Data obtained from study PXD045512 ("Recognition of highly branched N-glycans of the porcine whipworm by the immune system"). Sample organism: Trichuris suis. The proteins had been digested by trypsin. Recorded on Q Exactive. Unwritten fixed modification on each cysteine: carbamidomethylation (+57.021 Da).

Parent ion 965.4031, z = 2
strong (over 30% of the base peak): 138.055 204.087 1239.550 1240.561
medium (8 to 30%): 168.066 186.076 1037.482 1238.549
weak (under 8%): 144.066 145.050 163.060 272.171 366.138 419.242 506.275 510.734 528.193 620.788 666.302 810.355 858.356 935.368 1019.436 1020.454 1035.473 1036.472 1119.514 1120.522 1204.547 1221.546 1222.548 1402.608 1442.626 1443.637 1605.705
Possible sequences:
  IN(HexNAc2Hex3)GSCSFPR, fairly confident
Mods: an N-glycan of composition HexNAc2Hex3 on N2; Elemental formula: C77H124N16O39S; Calculated mass: 1928.7932 Da; Precursor mass error: -0.8 ppm; Intensity explained: 75%; Neutral mass: 1928.792 Da; Residues the ladder does not order: I1-N2, G3-S4, P8-R9
What each peak is: oxonium HexNAc fragment (138.055), oxonium HexNAc fragment (144.066), oxonium HexNAc-2H2O (168.066), oxonium HexNAc-H2O (186.076), oxonium HexNAc (204.087), y2 (272.171), oxonium HexHexNAc (366.138), y3 (419.242), y4 (506.275), oxonium Hex2HexNAc (528.193), Y1++ (620.788), y5 (666.302), y7 (810.355), Y0 (1037.482), Y1 (1240.561), Y2 (1443.637), Y3 (1605.705)